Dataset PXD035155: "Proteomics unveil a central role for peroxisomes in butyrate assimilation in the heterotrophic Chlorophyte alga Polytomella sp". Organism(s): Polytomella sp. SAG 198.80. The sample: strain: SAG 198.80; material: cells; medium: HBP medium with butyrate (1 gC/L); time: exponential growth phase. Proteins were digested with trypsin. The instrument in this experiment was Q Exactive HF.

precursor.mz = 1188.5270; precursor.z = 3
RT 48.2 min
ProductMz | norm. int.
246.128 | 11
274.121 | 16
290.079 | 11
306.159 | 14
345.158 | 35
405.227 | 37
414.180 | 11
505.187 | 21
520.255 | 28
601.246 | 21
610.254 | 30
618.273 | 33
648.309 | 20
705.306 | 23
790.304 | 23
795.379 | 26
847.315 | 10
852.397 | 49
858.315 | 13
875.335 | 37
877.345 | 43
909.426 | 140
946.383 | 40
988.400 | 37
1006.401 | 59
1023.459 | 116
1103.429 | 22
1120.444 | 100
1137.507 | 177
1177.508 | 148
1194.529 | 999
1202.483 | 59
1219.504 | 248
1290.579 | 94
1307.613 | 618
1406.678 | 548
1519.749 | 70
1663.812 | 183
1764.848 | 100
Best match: C[Carbamidomethyl]LAC[Carbamidomethyl]LSGDENVC[Carbamidomethyl]EAGYTGSIVLGNNGGFQDVMR [secure, 99%]
Formula: C146H231N43O53S4; Monoisotopic mass: 3562.5585 Da; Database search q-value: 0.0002; Protein match: Enoyl reductase (ER) domain-containing protein (PPAR00522_LOCUS15430, A0A7S0VAU5); Order not shown by the fragments: C1-L2, G7-D8, C12-Y16, G18-S19, M32-R33
Annotation: y2 +MR (306.16); y3 +V (405.23); y4 +D (520.26); y5 +Q (648.31); y6 +F (795.38); y7 +G (852.40); y8 +G (909.43); y9 +N (1023.46); y10 +N (1137.51); y11 +G (1194.53); y12 +L (1307.61); y13 +V (1406.68); y14 +I (1519.75); y16 +GS (1663.81); y17 +T (1764.85); b2 +C[Carbamidomethyl]L (274.12); b3 +A (345.16); b4 +C[Carbamidomethyl] (505.19); b5 +L (618.27); b6 +S (705.31); b8 +GD (877.35); b9 +E (1006.40); b10 +N (1120.44); b11 +V (1219.50); y11-NH3 (1177.51); y12-NH3 (1290.58); b9-H2O (988.40); b11-NH3 (1202.48); a2 (246.13); internal-C[Carbamidomethyl]E (290.08)